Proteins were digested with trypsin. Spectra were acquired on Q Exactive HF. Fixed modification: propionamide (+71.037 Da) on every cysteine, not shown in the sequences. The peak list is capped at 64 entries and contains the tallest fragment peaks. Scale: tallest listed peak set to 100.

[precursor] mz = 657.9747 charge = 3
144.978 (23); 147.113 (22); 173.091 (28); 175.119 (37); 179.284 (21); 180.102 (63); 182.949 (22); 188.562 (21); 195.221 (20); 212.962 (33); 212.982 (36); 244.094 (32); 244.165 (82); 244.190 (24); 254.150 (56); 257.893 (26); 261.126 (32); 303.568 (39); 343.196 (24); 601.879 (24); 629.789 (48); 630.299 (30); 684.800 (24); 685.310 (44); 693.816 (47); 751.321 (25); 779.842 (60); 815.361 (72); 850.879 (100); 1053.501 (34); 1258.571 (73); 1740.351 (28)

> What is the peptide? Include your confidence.
ATVAAGDQPADAEMRDEPK
Assignment confidence: 0.99

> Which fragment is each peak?
147.113 = y1, 173.091 = b2, 244.094 = DQ internal, 244.165 = y2, 254.150 = b3-H2O, 343.196 = b4, 629.789 = y11++, 685.310 = y12-NH3++, 693.816 = y12++, 779.842 = y14++, 815.361 = y15++, 850.879 = y16++, 1258.571 = y11

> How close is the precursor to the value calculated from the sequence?
Using the theoretical m/z of 657.9741, one obtains an error of +1.0 ppm.

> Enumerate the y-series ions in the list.
y1, y2, y11, y12, y14, y15 and y16.

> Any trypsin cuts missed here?
missed=1; after R15.

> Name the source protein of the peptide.
Peptidyl-prolyl cis-trans isomerase FKBP4 (FKBP4, Q9TRY0), residues 427 to 445.